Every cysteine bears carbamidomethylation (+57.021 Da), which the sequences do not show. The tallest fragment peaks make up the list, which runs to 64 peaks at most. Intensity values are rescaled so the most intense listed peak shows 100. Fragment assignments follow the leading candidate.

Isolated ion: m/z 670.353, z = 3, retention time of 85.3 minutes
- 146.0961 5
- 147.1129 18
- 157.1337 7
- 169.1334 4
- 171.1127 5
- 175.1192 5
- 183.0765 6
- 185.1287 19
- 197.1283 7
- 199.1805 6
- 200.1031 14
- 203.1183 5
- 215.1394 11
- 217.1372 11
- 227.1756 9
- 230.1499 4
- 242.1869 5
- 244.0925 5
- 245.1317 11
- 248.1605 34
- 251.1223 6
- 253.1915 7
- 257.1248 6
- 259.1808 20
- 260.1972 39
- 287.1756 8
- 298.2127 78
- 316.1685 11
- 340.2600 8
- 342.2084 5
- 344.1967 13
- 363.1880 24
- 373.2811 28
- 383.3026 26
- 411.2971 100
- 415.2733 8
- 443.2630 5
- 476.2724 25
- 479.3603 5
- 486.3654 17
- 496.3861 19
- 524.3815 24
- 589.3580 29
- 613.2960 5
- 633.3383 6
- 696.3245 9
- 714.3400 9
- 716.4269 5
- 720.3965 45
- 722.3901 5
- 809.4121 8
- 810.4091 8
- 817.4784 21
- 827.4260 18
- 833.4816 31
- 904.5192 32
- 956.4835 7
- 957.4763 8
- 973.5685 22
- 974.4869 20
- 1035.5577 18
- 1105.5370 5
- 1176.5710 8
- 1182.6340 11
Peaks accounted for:
720.3965 y6
248.1605 y2
904.5192 y8
833.4816 y7
589.3580 y5
476.2724 y4
363.1880 y3
974.4869 b9
185.1287 int. AL
827.4260 b8
1035.5577 y9
147.1129 y1
200.1031 b2
245.1317 int. LM
215.1394 int. TL
1182.6340 y10
217.1372 int. LM-CO
316.1685 int. MAL
227.1756 int. IL
714.3400 b7
957.4763 b9-NH3
1176.5710 b11
809.4121 b8-H2O
197.1283 int. TL-H2O
956.4835 b9-H2O
157.1337 int. AL-CO
199.1805 int. IL-CO
183.0765 b2-NH3
257.1248 b3
1105.5370 b10
613.2960 b6
342.2084 int. ILD
244.0925 int. NE
171.1127 int. GI
230.1499 y2-H2O
Top hit: AQGINETLFMALMILDTK, probability 99%
Mods: none
Calculated monoisotopic mass: 2008.0373 Da
Protein: Transcriptional repressor MprA (mprA, A0A6L9JJ99)
Species: Photorhabdus laumondii
Stretches of unproven order: A1-Q2, I4-E6

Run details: The sample material stems from Photorhabdus laumondii. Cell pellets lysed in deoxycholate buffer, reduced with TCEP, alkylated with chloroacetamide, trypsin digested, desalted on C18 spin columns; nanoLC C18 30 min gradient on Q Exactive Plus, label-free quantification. Digestion of the proteins employed trypsin.